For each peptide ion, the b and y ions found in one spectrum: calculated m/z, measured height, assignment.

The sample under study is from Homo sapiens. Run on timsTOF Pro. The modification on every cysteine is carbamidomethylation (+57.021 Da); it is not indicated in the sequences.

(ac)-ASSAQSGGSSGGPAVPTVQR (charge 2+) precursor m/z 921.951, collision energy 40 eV
[
288.1190:36.1% [b3];
303.1775:36.5% [y2];
359.1561:28.6% [b4];
487.2147:22.7% [b5];
503.2936:17.3% [y4];
574.2467:14.9% [b6];
600.3464:100.0% [y5];
688.2897:18.4% [b8];
699.4148:20.4% [y6];
775.3217:20.4% [b9];
862.3537:29.0% [b10];
867.5047:30.6% [y8];
919.3752:22.0% [b11];
924.5261:27.4% [y9];
976.3967:31.0% [b12];
981.5476:28.2% [y10];
1068.5796:26.3% [y11];
1073.4495:16.9% [b13];
1155.6117:23.1% [y12];
1212.6332:18.8% [y13];
1243.5549:11.4% [b15];
1269.6545:8.2% [y14]
]

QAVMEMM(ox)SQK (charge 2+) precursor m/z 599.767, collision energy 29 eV
[
299.1714:51.1% [b3];
362.2034:87.0% [y3];
430.2119:88.5% [b4];
559.2545:100.0% [b5];
640.2793:51.1% [y5];
690.2949:36.6% [b6];
769.3219:29.0% [y6];
900.3624:41.2% [y7];
999.4308:71.0% [y8];
1070.4679:30.5% [y9]
]

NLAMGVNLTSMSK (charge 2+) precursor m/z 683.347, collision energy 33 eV
[
228.1343:50.5% [b2];
299.1714:56.6% [b3];
365.1853:60.4% [y3];
430.2119:38.5% [b4];
452.2173:58.8% [y4];
487.2333:13.2% [b5];
553.2650:44.5% [y5];
586.3018:53.9% [b6];
666.3491:13.2% [y6];
780.3920:24.7% [y7];
879.4604:18.7% [y8];
936.4819:100.0% [y9];
1067.5223:96.1% [y10];
1138.5594:32.4% [y11];
1251.6436:9.9% [y12]
]

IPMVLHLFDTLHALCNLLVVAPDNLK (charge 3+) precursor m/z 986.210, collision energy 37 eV
[
441.2530:50.2% [b4];
554.3371:30.8% [b5];
586.3195:47.3% [y5];
657.3566:43.8% [y6];
756.4250:100.0% [y7];
855.4935:24.9% [y8];
881.4626:33.3% [b15^2];
995.0261:62.2% [b17^2];
1066.5754:18.9% [b9]
]

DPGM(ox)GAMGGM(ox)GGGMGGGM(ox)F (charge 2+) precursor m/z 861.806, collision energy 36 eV
[
270.1085:30.8% [b3];
313.1216:37.4% [y2];
370.1431:100.0% [y3];
417.1439:48.3% [b4];
427.1646:62.1% [y4];
474.1653:4.9% [b5];
484.1860:28.0% [y5];
545.2025:45.6% [b6];
615.2266:40.1% [y6];
672.2480:47.8% [y7];
676.2429:42.3% [b7];
729.2695:23.1% [y8];
786.2910:4.9% [y9];
933.3263:40.1% [y10];
937.3212:48.9% [b10];
990.3478:26.4% [y11];
1047.3693:19.2% [y12];
1108.3856:36.8% [b13];
1178.4098:52.2% [y13];
1239.4261:43.4% [b14];
1249.4469:24.2% [y14];
1296.4476:49.4% [b15];
1353.4690:17.6% [b16];
1410.4905:4.9% [b17]
]

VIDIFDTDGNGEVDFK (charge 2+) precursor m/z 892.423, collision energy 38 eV
[
213.1598:46.4% [b2];
294.1812:46.0% [y2];
328.1867:89.3% [b3];
409.2082:100.0% [y3];
441.2708:64.0% [b4];
508.2766:41.5% [y4];
588.3392:16.6% [b5];
637.3192:16.3% [y5];
694.3406:39.8% [y6];
703.3661:36.0% [b6];
804.4138:20.4% [b7];
808.3835:13.8% [y7];
865.4050:23.9% [y8];
919.4407:29.4% [b8];
976.4622:23.2% [b9];
980.4319:33.9% [y9];
1081.4796:56.1% [y10];
1090.5051:23.2% [b10];
1147.5266:14.9% [b11];
1196.5066:37.4% [y11];
1276.5692:15.9% [b12];
1343.5750:24.9% [y12];
1490.6646:29.1% [b14];
1571.6860:8.6% [y14]
]

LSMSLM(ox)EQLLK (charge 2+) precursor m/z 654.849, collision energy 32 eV
[
260.1969:64.3% [y2];
332.1638:68.6% [b3];
419.1959:47.1% [b4];
532.2800:15.0% [b5];
890.5016:100.0% [y7];
1049.5006:65.0% [b9];
1108.5741:17.9% [y9];
1162.5846:15.0% [b10]
]

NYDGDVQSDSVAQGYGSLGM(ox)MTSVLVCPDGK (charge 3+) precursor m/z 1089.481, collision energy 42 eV
[
278.1135:58.4% [b2];
319.1612:57.8% [y3];
393.1405:81.2% [b3];
416.2140:26.6% [y4];
576.2446:61.7% [y5];
603.7965:45.5% [y11^2];
664.2573:70.8% [b6];
675.3130:43.5% [y6];
677.3142:26.0% [y12^2];
705.8250:93.5% [y13^2];
788.3971:23.4% [y7];
805.8830:47.4% [y15^2];
834.3937:35.7% [y16^2];
887.4655:39.6% [y8];
915.9254:100.0% [y17^2];
944.4361:55.2% [y18^2];
974.4976:53.9% [y9];
994.3748:35.1% [b9];
1043.9839:35.1% [y20^2];
1075.5452:72.7% [y10];
1180.4753:41.6% [b11];
1206.5857:50.0% [y11];
1251.5125:27.9% [b12];
1410.6426:24.0% [y13]
]

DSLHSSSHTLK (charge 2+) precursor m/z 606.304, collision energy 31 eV
[
203.0663:9.4% [b2];
316.1503:11.2% [b3];
453.2092:4.3% [b4];
498.3035:6.4% [y4];
540.2413:7.1% [b5];
896.4584:100.0% [y8];
1009.5425:3.7% [y9];
1065.4960:3.0% [b10];
1096.5746:4.5% [y10]
]